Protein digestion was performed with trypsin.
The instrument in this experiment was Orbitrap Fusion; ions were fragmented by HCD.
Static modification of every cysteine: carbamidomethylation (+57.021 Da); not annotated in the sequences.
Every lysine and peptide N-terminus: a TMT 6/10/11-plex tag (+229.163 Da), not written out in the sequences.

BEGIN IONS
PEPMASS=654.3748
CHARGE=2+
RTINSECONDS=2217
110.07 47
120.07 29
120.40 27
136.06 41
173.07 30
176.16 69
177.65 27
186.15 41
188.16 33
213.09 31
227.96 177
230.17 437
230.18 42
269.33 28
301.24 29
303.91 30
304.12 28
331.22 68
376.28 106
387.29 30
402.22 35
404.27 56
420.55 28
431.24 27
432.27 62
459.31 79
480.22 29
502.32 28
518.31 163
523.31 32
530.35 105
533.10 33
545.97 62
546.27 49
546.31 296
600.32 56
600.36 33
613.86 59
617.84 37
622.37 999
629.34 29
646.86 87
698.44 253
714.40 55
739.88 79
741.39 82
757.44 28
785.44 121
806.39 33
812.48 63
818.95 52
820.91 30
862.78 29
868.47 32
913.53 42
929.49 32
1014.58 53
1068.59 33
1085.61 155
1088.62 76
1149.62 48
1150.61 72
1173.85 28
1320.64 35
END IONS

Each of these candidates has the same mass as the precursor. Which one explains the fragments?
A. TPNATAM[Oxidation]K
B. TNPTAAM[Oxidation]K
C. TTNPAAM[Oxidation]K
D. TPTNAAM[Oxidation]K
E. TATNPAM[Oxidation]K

Option C: TTNPAAM[Oxidation]K. b and y ions matched: 5 for A, 5 for B, 7 for C, 5 for D and 5 for E.

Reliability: 99%
Assigned peaks: 230.17 intact tag; 331.22 b1; 376.28 y1; 404.27 a2; 432.27 b2; 459.31 y2-CH4SO; 518.31 a3; 523.31 y2; 530.35 y3-CH4SO; 546.31 b3; 622.37 p-CH4SO^2; 698.44 y5-CH4SO; 714.40 b5; 785.44 b6; 812.48 y6-CH4SO; 868.47 b7-CH4SO; 913.53 y7-CH4SO